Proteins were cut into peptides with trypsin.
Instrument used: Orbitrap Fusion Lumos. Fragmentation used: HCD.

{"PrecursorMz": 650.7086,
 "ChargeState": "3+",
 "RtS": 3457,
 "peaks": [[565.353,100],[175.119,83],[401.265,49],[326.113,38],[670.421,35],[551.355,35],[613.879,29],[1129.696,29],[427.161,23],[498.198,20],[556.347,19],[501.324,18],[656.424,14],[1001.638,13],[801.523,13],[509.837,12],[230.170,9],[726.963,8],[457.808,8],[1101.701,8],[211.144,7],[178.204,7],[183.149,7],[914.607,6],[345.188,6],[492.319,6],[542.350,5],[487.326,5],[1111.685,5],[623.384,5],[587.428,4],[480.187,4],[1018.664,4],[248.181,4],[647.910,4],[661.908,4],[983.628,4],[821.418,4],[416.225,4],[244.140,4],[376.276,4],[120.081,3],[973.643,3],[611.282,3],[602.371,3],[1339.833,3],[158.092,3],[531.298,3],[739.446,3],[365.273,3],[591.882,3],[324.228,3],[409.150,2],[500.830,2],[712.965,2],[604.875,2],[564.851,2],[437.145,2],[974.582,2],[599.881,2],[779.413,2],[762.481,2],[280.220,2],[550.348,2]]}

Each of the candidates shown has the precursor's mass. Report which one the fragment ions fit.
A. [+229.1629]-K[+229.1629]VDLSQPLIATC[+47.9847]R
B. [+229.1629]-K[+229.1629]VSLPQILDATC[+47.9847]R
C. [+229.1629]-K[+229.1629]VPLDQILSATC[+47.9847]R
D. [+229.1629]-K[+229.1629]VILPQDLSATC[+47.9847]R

A
Number of matched b and y ions: 20 for A, 7 for B, 7 for C and 7 for D.

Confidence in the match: highly likely
Matched peaks: y_1-NH3 158.092; y_1 175.119; internal PL-CO 183.149; internal PL 211.144; cleaved tag 230.170; internal PLI 324.228; y_2 326.113; b_3^2 401.265; y_3-H2O 409.150; y_3 427.161; b_4^2 457.808; y_4-H2O 480.187; b_5-H2O^2 492.319; y_4 498.198; b_5^2 501.324; b_6-H2O^2 556.347; b_6^2 565.353; b_1 587.428; b_7-H2O^2 604.875; y_5 611.282; b_7^2 613.879; b_8-NH3^2 661.908; b_8^2 670.421; b_9^2 726.963; b_10^2 762.481; b_3 801.523; y_7 821.418; b_4 914.607; a_5 973.643; b_5-H2O 983.628; b_5 1001.638; a_6 1101.701; b_6-H2O 1111.685; b_6 1129.696; b_8 1339.833